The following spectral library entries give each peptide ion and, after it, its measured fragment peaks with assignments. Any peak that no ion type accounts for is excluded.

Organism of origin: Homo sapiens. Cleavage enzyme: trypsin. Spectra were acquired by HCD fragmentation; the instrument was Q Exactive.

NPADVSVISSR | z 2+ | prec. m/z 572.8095
933.49;0.182 (y9),916.46;0.186 (y9-NH3)
862.48;0.403 (y8),747.44;0.188 (y7)
648.37;0.474 (y6),561.35;0.125 (y5)
515.79;0.125 (y10²⁺),462.27;0.129 (y4)
398.17;0.106 (b4),381.15;0.102 (b4-NH3)
349.19;0.097 (y3),266.12;0.165 (b3-NH3)
265.13;0.054 (b3-H2O),212.11;0.208 (b2)
201.12;0.161 (internal IS),195.08;0.084 (b2-NH3)
187.11;0.057 (internal VS),184.11;0.087 (a2)
183.11;0.045 (internal IS-H2O),175.12;0.122 (y1)
169.10;0.066 (internal PA),141.10;0.061 (internal PA-CO)
86.10;1.000 (immonium L/I)
Probability: 99%

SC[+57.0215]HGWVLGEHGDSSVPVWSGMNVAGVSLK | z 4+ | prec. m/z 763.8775
1591.66;0.084 (b15-H2O isotope),1590.67;0.075 (b15-H2O)
1248.65;0.319 (y12),1062.57;0.667 (y11)
1045.56;0.068 (y11-NH3),1026.45;0.071 (b9)
975.54;0.641 (y10),918.52;0.224 (y9)
902.91;0.606 (b17²⁺),853.38;0.225 (b16²⁺)
840.39;0.143 (b7),804.85;0.814 (b15²⁺)
795.85;1.000 (b15-H2O²⁺),787.49;0.373 (y8)
755.33;0.372 (b14²⁺),746.32;0.591 (b14-H2O²⁺)
727.31;0.119 (b6),711.81;0.152 (b13²⁺)
673.43;0.206 (y7),668.30;0.105 (b12²⁺)
628.25;0.101 (b5),616.32;0.108 (y12-NH3²⁺)
574.36;0.592 (y6),503.33;0.297 (y5)
385.14;0.095 (b3),383.21;0.101 (internal PVW)
347.23;0.306 (y3),260.20;0.080 (y2)
Probability: 99%

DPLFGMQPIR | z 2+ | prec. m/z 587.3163
961.53;0.111 (y8),848.46;0.467 (y7)
701.38;0.486 (y6),644.37;0.048 (y5)
385.25;0.056 (y3),326.18;0.212 (b3)
308.16;0.046 (b3-H2O),213.09;0.220 (b2)
185.09;0.137 (a2),175.12;0.106 (y1)
120.08;0.312 (immonium F),101.07;0.082 (immonium Q)
86.10;1.000 (immonium L/I),84.05;0.060 (immonium Q-NH3)
Probability: 99%